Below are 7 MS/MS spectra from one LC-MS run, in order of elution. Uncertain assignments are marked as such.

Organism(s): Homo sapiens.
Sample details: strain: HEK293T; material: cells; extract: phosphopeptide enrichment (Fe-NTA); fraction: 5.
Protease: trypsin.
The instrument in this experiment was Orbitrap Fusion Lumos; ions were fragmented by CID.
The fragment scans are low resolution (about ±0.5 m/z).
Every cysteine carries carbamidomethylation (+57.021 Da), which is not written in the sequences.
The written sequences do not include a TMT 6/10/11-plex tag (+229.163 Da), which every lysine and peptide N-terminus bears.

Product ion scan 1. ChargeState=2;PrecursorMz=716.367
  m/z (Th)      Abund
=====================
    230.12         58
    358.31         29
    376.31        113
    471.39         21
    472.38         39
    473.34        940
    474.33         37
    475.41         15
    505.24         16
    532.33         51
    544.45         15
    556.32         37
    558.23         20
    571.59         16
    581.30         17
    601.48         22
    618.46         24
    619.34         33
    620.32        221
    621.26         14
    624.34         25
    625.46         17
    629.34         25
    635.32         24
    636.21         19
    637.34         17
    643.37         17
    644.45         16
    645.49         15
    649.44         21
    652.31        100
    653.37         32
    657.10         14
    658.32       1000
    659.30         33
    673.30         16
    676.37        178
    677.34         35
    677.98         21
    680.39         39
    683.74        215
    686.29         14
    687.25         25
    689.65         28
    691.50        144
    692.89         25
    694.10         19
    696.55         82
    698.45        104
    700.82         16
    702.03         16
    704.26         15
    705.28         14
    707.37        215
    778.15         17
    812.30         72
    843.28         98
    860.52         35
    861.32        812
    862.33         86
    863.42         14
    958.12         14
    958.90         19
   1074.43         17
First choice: QFDAST[Phospho]PK
ID confidence: 0.98
Mods: phosphorylation on T6
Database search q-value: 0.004
From protein: DNA excision repair protein ERCC-6-like (ERCC6L, Q2NKX8)
Location: 1058-1065
Precursor neutral mass: 1430.719 Da
Annotation: 376.31 is y1, 473.34 is y2, 812.30 is y5, 620.32 is b3, 691.50 is b4, 556.32 is y3-H3PO4, 643.37 is y4-H3PO4, 861.32 is b6-H3PO4, 707.37 is precursor-H2O++, 474.33 is y2 M+1, 621.26 is b3 M+1, 862.33 is b6-H3PO4 M+1

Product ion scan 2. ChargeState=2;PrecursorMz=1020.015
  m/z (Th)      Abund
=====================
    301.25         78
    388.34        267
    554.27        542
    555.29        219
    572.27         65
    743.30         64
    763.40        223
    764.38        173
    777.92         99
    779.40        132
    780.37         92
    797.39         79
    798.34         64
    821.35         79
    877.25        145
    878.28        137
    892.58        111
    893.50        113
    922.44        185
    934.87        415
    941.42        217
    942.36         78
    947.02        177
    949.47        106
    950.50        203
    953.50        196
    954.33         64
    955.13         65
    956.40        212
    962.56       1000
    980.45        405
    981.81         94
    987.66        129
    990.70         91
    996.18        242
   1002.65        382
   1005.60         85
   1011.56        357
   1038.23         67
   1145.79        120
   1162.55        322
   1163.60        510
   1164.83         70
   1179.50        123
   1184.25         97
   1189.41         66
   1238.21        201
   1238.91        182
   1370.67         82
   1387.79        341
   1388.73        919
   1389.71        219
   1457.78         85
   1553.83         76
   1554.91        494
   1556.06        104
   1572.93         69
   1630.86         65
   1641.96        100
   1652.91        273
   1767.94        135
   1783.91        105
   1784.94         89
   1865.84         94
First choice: ASPS[Phospho]PQPSSQPLQIHR
ID confidence: 0.85
Mods: phosphorylation on S4
From protein: Echinoderm microtubule-associated protein-like 4 (EML4, Q9HC35)
Location: 143-158
Precursor neutral mass: 2038.015 Da
Annotation: 763.40 is y6, 1162.55 is y10, 1387.79 is y12, 1554.91 is y13, 301.25 is b1, 388.34 is b2, 877.25 is b6, 1145.79 is y10-NH3, 1370.67 is y12-NH3, 1553.83 is y14-H3PO4, 821.35 is y15-H3PO4++, 554.27 is b4-H3PO4, 779.40 is b6-H3PO4, 956.40 is b7-H2O, 1388.73 is b12-H3PO4, 555.29 is b4-H3PO4 M+1, 1389.71 is b12-H3PO4 M+1, 1556.06 is y13 M+1

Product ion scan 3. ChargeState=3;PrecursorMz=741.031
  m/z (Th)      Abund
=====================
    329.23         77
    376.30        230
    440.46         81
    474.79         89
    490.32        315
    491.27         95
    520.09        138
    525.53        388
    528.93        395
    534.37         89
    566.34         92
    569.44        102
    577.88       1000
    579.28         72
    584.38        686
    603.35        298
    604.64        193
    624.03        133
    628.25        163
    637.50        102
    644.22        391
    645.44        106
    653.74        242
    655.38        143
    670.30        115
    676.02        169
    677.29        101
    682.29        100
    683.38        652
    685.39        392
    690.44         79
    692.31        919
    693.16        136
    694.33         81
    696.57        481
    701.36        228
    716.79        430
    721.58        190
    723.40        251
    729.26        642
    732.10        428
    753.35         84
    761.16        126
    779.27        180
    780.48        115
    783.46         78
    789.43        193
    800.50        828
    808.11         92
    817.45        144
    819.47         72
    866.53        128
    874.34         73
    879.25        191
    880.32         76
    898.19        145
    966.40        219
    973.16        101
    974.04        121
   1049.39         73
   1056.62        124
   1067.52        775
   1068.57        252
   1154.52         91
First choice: FTSQDASTPAS[Phospho]SELNK
ID confidence: 0.85
Close rivals: FTSQDASTPASS[Phospho]ELNK - 0.10
The site of the modification is ambiguous.
Mods: phosphorylation on S11
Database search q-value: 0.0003
From protein: Claspin (CLSPN, Q9HAW4)
Location: 948-963
Precursor neutral mass: 2220.071 Da
Annotation (top candidate): 376.30 is y1, 490.32 is y2, 603.35 is y3, 732.10 is y4, 819.47 is y5, 1154.52 is y8, 577.88 is y8++, 628.25 is y9++, 879.25 is b6, 966.40 is b7, 1067.52 is b8, 534.37 is b8++, 866.53 is b14++, 1056.62 is y8-H3PO4, 528.93 is y8-H3PO4++, 579.28 is y9-H3PO4++, 1049.39 is b8-H2O, 525.53 is b8-H2O++, 696.57 is b12-H3PO4++, 817.45 is b14-H3PO4++, 491.27 is y2 M+1, 880.32 is b6 M+1, 1068.57 is b8 M+1

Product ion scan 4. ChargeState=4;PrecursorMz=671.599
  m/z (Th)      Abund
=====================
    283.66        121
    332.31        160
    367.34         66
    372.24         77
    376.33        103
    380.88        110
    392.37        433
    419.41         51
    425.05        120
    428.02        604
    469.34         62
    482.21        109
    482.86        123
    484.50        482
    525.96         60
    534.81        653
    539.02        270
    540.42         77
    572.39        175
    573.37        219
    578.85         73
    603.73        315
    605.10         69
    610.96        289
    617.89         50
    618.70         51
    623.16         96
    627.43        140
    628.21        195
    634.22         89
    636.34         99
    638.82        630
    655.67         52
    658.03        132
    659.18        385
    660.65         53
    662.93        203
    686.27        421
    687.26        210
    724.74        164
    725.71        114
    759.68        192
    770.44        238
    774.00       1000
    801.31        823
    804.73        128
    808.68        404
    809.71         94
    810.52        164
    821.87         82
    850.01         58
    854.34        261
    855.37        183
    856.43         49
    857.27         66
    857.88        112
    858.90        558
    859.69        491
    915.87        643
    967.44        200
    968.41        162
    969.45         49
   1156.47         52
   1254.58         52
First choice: GGIDNPAITS[Phospho]DQELDDKK
ID confidence: 0.95
Mods: phosphorylation on S10
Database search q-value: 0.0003
From protein: Rho GTPase-activating protein 5 (ARHGAP5, Q13017)
Location: 1209-1226
Precursor neutral mass: 2682.367 Da
Annotation: 376.33 is y1, 367.34 is y2++, 425.05 is y3++, 482.21 is y4++, 539.02 is y5++, 724.74 is y8++, 808.68 is y9++, 858.90 is y10++, 915.87 is y11++, 610.96 is y11+++, 572.39 is b4, 686.27 is b5, 392.37 is b6++, 854.34 is b7, 967.44 is b8, 534.81 is b9++, 804.73 is b13++, 759.68 is y9-H3PO4++, 850.01 is y10-H2O++, 540.42 is y10-H3PO4+++, 525.96 is b9-H2O++, 687.26 is b5 M+1, 855.37 is b7 M+1

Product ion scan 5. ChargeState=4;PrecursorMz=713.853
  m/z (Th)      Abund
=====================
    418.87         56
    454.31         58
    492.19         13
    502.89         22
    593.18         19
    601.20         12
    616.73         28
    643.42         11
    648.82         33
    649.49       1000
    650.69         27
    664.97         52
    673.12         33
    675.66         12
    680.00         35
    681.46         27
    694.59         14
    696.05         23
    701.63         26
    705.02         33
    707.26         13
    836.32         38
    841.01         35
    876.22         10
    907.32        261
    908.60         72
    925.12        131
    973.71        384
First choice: DFTNEAPPAPLPDASASPLS[Phospho]PHRR
ID confidence: 0.45
Close rivals: DFTNEAPPAPLPDASAS[Phospho]PLSPHRR - 0.35; DFTNEAPPAPLPDAS[Phospho]ASPLSPHRR - 0.10
The site of the modification is ambiguous.
From protein: Myosin phosphatase Rho-interacting protein (MPRIP, Q6WCQ1)
Location: 346-369
Precursor neutral mass: 2851.383 Da
Annotation (top candidate): 841.01 is y15++, 925.12 is y17++, 973.71 is y18++, 649.49 is y18+++, 492.19 is b2, 707.26 is b4, 836.32 is b5, 907.32 is b6

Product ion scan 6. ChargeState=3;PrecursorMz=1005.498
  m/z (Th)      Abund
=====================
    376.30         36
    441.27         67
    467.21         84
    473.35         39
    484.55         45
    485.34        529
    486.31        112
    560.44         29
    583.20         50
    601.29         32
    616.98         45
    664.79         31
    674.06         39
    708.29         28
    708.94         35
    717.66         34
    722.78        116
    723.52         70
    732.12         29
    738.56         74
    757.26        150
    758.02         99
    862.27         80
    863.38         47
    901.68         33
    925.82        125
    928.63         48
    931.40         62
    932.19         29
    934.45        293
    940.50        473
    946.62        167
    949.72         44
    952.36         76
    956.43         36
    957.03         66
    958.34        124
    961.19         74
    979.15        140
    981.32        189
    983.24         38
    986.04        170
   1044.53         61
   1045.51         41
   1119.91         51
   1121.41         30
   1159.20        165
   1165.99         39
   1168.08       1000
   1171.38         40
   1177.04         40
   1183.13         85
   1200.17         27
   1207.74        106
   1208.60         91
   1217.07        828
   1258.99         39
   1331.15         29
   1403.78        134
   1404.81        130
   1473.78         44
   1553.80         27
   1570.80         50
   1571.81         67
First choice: ATT[Phospho]PPNQGRPDS[Phospho]PVYANLQELK
ID confidence: 0.60
Close rivals: AT[Phospho]TPPNQGRPDS[Phospho]PVYANLQELK - 0.30
The site of the modification is ambiguous.
From protein: Rho GTPase-activating protein 12 (ARHGAP12, Q8IWW6)
Location: 229-250
Precursor neutral mass: 3013.472 Da
Annotation (top candidate): 376.30 is y1, 1044.53 is y7, 1207.74 is y8, 1403.78 is y10, 1570.80 is y11, 1119.91 is y17++, 1168.08 is y18++, 1217.07 is y19++, 583.20 is b3, 722.78 is b11++, 986.04 is b15++, 601.29 is y3-NH3, 1553.80 is y11-NH3, 949.72 is y15-H3PO4++, 1159.20 is y18-H2O++, 485.34 is b3-H3PO4, 674.06 is b11-H3PO4++, 757.26 is b12-H3PO4++, 486.31 is b3-H3PO4 M+1, 1045.51 is y7 M+1, 1208.60 is y8 M+1, 1404.81 is y10 M+1

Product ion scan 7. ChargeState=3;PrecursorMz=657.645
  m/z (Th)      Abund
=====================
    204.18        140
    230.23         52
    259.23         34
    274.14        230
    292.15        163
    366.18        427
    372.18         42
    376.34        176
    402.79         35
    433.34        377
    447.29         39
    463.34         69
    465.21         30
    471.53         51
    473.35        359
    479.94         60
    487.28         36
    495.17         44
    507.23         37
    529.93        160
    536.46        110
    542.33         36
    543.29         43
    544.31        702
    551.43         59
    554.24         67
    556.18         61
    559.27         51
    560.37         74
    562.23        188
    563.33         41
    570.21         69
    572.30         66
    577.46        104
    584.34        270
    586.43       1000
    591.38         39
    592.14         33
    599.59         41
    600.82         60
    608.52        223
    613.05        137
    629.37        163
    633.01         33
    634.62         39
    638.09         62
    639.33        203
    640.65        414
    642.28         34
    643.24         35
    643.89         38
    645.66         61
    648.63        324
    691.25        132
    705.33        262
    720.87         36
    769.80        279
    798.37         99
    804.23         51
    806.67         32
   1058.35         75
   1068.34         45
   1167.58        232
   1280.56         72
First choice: MYS[Phospho]FDDVLEEGK
ID confidence: 0.80
Close rivals: MY[Phospho]SFDDVLEEGK - 0.20
The site of the modification is ambiguous.
From protein: LIM domain only protein 7 (LMO7, Q8WWI1)
Location: 803-814
Precursor neutral mass: 1969.913 Da
Annotation (top candidate): 376.34 is y1, 433.34 is y2, 562.23 is y3, 402.79 is y5++, 1068.34 is b6, 1167.58 is b7, 584.34 is b7++, 705.33 is b9++, 769.80 is b10++, 798.37 is b11++, 544.31 is y3-H2O, 720.87 is b10-H3PO4++, 640.65 is b8++ or y9++, 691.25 is b3 or y4, 563.33 is y3 M+1